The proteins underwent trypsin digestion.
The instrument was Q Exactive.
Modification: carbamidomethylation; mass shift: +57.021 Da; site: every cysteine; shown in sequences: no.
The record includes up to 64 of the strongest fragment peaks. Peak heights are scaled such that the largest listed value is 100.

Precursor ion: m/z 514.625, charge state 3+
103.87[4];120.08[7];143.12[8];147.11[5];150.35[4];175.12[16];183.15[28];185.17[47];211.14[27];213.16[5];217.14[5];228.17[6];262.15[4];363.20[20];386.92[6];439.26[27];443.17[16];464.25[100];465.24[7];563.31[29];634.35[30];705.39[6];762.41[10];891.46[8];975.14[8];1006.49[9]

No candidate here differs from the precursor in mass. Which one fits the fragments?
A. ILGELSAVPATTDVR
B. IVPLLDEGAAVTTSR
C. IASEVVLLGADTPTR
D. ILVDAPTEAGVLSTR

B, which is IVPLLDEGAAVTTSR.

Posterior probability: 0.99
Fragment ions: y1 = 175.12, y2 = 262.15, y3 = 363.20, y4 = 464.25, y5 = 563.31, y6 = 634.35, y7 = 705.39, y8 = 762.41, y9 = 891.46, y10 = 1006.49, b2 = 213.16, a2 = 185.17, internal-PL-CO = 183.15, internal-PL = 211.14, internal-PLLD = 439.26